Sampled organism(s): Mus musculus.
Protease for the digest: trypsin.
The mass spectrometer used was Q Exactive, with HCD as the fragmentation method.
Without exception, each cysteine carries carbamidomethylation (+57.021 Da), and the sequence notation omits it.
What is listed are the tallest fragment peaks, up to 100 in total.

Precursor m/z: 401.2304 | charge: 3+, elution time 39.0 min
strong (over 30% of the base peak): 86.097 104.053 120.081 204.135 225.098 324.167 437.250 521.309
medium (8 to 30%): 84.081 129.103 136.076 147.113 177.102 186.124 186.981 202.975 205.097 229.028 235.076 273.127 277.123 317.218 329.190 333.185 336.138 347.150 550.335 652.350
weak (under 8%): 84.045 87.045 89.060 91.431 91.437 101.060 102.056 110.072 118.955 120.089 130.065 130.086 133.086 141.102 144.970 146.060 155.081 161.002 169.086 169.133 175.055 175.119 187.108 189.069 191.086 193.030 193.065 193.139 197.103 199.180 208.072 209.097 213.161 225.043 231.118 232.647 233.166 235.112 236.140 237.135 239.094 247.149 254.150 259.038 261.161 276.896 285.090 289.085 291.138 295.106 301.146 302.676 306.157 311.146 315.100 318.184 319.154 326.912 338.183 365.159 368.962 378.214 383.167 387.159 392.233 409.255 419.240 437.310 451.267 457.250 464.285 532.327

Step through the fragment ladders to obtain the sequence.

Precursor m/z = 401.2304, charge = 3+, neutral mass = 1200.669 Da.

y ladder from the C-terminus, baseline water + proton = 19.018:
y1 147.113: +128.095 = K
y2 204.135: +57.022 = G
y3 317.218: +113.083 = L/I
y4 464.285: +147.067 = F
y5 521.309: +57.024 = G
y6 652.350: +131.041 = M
End of the y ladder to MH+: 549.33 = residues not identified by this step

For the b series, read from the N-terminus and start from a proton (1.007):
b2 225.098: +224.091 = maybe H + S; order not shown
b3 324.167: +99.069 = V
b4 437.250: +113.083 = L/I
b5 550.335: +113.085 = L/I

These singly charged ions give only part of the sequence: [224.091 Da]VLLMGFLGK. I and L are not distinguished.

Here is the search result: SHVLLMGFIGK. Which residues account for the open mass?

224.091: SH, 224.091 by calculation
The whole peptide comes to 1200.669 Da, against 1200.669 measured.

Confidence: 0.99
Fragment matches: 84.081 (imm K-NH3), 86.097 (imm L/I), 104.053 (imm M), 110.072 (imm H), 120.081 (imm F), 129.103 (y1-H2O), 130.086 (y1-NH3), 147.113 (y1), 177.102 (internal GF-CO), 186.124 (y2-H2O), 187.108 (y2-NH3), 189.069 (internal MG), 197.103 (a2), 204.135 (y2), 205.097 (internal GF), 213.161 (internal VL), 225.098 (b2), 232.647 (y4 2+), 237.135 (internal HV), 261.161 (y5 2+), 306.157 (b3-H2O), 317.218 (y3), 318.184 (internal GFI), 324.167 (b3), 336.138 (internal MGF), 409.255 (a4), 419.240 (b4-H2O), 437.250 (b4), 464.285 (y4), 521.309 (y5), 532.327 (b5-H2O), 550.335 (b5), 652.350 (y6)